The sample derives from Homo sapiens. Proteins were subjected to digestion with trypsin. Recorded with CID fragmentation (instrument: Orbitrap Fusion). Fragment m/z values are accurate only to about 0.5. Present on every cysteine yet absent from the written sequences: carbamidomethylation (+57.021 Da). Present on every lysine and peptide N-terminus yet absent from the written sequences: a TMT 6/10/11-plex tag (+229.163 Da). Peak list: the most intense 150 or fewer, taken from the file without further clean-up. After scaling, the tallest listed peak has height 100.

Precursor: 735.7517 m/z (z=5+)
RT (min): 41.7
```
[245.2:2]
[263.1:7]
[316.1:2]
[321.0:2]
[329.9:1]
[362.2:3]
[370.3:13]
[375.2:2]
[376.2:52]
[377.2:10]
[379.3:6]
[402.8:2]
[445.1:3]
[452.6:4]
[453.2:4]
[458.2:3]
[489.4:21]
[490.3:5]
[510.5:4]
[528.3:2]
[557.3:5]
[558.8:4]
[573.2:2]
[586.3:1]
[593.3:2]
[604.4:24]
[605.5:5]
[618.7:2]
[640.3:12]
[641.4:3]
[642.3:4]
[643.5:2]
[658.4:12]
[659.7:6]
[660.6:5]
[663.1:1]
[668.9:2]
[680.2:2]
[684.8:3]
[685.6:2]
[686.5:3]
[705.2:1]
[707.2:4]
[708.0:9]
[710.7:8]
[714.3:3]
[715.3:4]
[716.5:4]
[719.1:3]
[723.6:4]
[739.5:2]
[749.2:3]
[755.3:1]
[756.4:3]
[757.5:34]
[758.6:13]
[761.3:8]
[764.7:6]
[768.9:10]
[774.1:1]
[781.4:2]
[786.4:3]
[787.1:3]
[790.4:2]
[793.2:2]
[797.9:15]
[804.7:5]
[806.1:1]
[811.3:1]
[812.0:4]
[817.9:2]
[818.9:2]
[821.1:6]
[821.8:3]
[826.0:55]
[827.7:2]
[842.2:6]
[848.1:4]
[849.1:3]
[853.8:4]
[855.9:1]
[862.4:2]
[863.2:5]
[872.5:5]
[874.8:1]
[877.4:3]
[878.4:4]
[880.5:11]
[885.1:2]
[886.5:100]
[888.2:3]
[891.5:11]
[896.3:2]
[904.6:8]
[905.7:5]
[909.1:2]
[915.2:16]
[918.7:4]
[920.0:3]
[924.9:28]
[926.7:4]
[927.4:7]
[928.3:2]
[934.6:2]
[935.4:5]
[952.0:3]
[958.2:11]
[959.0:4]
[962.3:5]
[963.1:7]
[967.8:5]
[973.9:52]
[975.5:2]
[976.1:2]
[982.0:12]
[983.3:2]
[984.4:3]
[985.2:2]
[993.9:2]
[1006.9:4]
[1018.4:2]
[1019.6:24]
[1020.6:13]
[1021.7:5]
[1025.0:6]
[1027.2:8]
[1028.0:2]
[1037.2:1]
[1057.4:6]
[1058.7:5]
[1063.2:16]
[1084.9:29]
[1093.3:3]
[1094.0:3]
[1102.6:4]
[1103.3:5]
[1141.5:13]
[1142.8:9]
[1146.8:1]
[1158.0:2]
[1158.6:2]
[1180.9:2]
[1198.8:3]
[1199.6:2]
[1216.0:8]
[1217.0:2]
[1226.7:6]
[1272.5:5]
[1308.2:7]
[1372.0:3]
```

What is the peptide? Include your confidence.
VEVTVFDPDSLDPDRCESCYGAEAEDIK [0.99]

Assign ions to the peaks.
376.2,y1
377.2,y1 iso1
458.2,b2
489.4,y2
490.3,y2 iso1
557.3,b3
604.4,y3
605.5,y3 iso1
658.4,b4
757.5,b5
758.6,b5 iso1
886.5,b6-18 or y21(3+)
904.6,b6
905.7,b6 iso1
958.2,b15(2+)
973.9,y23(3+)
1019.6,b7
1020.6,b7 iso1

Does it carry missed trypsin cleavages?
The chain stayed uncut after R15, which makes 1.